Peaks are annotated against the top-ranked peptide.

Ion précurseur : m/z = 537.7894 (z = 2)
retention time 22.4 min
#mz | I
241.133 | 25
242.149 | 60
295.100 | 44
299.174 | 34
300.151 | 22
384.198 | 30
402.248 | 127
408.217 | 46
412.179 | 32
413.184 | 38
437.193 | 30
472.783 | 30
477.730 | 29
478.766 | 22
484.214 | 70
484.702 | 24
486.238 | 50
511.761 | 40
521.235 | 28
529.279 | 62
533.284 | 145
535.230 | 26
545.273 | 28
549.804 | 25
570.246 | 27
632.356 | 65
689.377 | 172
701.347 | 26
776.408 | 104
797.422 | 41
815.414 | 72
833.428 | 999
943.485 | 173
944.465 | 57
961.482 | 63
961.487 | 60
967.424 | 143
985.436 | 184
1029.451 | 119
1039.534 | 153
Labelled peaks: 242.149 b2, 299.174 b3, 402.248 y3, 408.217 y8-H2O 2+, 529.279 precursor-NH3 2+, 533.284 y4, 632.356 y5, 689.377 y6, 776.408 y7, 815.414 y8-H2O, 833.428 y8, 943.485 y9-H2O, 944.465 y9-NH3, 961.487 y9
First choice: LQGSGVMLNR
Confidence: high, 99%
PTMs: none
Molecular formula: C44H79N15O14S
Error: -0.9 ppm
Explained intensity: 62%
From protein: LPS-assembly protein LptD (lptD, A0A0H3CA88)
Residues: 444-453
Protein's organism: Caulobacter vibrioides
Observed mass: 1073.564 Da
Order taken from the database: L8-R10

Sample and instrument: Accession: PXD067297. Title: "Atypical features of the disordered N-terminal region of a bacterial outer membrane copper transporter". The material is from Caulobacter vibrioides NA1000. Recorded for this sample: strain: NA1000; medium: PYE. For digestion, trypsin was used. Acquired on timsTOF Pro.